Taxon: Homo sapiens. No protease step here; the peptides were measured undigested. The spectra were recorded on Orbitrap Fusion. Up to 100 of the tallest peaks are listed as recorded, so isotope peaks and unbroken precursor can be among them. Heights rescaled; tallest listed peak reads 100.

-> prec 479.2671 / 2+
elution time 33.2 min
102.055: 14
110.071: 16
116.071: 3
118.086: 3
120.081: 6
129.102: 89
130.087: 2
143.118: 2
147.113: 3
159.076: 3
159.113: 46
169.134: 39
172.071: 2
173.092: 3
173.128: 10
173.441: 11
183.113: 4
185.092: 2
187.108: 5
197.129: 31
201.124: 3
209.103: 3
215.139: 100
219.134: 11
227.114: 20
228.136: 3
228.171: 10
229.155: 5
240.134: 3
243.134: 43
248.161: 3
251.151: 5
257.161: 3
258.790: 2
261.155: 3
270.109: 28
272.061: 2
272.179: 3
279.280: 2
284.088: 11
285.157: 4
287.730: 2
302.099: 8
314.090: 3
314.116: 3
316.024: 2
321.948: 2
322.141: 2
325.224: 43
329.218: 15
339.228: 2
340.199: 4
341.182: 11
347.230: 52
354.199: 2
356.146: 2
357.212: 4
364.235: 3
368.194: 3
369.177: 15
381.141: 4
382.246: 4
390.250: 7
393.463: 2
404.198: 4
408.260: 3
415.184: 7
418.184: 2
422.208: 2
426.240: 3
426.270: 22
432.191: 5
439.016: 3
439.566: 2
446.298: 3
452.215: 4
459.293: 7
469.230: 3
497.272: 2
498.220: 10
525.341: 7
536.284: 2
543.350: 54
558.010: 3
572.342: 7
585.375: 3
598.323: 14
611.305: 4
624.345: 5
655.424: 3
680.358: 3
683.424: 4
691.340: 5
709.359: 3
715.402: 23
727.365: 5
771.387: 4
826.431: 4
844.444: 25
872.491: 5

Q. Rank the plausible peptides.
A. LEGDPVKTV 0.99

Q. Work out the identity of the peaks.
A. 215.139 a2, 543.350 y5, 347.230 y3, 243.134 b2, 325.224 PVK internal, 270.109 GDP internal, 844.444 y8, 715.402 y7, 426.270 PVKT internal, 369.177 GDPV internal, 329.218 y3-H2O, 102.055 imm E, 284.088 EGD-H2O internal, 219.134 y2, 302.099 EGD internal, 415.184 b4, 525.341 y5-H2O, 611.305 b6, 826.431 y8-H2O, 118.086 y1, 446.298 y4, 201.124 y2-H2O, 272.179 y5++

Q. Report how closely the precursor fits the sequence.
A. With a calculated m/z of 479.2662, the error comes to +1.9 ppm.